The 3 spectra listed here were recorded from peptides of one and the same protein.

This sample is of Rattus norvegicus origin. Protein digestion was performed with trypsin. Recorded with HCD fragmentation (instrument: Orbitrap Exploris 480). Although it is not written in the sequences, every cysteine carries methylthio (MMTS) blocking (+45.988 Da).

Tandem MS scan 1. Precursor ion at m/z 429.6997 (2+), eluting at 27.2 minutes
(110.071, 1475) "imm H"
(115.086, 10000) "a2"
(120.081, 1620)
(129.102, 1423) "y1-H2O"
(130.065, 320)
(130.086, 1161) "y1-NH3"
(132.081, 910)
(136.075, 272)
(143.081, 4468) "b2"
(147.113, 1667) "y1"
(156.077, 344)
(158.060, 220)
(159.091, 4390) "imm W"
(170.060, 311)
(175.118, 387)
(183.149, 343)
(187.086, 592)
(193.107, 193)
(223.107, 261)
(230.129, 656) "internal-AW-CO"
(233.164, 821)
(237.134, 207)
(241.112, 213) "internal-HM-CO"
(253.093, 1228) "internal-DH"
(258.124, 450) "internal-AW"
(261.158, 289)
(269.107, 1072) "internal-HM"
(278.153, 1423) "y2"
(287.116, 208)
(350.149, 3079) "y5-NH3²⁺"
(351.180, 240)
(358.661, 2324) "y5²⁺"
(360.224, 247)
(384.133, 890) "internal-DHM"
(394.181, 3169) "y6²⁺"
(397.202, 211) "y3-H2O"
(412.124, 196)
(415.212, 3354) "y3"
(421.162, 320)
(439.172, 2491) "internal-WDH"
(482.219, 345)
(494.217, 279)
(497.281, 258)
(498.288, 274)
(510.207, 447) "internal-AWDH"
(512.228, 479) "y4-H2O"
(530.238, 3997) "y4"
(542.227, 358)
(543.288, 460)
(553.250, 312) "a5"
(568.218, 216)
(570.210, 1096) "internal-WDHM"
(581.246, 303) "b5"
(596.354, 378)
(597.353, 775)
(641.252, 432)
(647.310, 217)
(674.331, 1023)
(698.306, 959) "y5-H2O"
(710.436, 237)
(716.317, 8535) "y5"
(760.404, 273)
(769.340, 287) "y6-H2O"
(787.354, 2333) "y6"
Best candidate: AAWDHMK
Estimated probability: 0.99

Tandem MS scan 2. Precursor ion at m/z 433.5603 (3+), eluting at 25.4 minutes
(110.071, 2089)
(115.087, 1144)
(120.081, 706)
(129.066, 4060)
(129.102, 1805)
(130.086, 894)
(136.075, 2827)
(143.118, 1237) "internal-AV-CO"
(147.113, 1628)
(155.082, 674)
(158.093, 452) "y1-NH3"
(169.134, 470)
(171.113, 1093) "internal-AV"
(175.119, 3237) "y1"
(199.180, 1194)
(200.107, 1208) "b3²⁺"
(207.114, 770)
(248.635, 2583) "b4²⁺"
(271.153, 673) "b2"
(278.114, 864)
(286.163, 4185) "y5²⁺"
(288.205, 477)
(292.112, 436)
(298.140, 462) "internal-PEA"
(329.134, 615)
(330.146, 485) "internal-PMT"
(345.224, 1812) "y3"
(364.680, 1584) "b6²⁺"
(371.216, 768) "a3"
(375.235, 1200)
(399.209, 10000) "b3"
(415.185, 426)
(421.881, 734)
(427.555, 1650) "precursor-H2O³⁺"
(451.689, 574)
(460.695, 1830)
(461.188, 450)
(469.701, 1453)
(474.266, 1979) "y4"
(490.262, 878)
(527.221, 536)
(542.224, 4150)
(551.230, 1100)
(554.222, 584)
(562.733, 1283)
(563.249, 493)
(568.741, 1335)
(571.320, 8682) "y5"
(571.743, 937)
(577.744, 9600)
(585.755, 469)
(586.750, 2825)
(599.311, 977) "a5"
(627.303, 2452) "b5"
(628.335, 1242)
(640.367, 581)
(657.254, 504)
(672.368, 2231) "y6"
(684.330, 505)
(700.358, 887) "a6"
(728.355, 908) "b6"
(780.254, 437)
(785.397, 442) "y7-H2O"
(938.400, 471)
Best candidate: RNQPMTPEAVR
Estimated probability: 0.99

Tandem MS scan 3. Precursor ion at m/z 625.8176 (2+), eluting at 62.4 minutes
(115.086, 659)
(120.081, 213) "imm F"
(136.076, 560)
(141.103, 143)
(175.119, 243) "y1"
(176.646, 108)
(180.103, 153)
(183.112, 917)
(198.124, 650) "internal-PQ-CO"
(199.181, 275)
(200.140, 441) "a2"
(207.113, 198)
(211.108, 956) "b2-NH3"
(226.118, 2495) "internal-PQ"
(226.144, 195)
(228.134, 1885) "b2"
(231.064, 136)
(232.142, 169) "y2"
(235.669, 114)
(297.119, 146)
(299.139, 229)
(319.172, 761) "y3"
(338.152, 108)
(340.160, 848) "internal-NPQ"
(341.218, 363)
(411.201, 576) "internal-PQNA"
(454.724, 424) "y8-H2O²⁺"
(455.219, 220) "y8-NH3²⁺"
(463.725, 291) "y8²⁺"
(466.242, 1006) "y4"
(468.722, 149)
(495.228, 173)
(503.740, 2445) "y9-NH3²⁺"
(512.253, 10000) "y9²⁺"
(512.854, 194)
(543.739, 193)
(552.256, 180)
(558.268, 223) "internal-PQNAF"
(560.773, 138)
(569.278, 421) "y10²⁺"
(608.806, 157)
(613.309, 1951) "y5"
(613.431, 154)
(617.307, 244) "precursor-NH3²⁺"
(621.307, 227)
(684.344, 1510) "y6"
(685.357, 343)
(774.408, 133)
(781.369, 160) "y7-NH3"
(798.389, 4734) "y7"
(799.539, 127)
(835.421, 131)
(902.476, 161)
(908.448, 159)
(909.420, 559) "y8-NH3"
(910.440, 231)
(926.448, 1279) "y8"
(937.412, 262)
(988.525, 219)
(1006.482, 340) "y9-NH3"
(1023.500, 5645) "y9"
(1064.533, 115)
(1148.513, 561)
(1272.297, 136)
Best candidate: LNPQNAFFSGR
Estimated probability: 0.99

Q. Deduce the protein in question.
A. Peroxisomal multifunctional enzyme type 2 (Hsd17b4, P97852).

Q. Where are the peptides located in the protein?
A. AAWDHMK (133-139), RNQPMTPEAVR (260-270), LNPQNAFFSGR (702-712).

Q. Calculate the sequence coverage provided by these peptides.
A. They account for 29 of the protein's 735 residues (4%).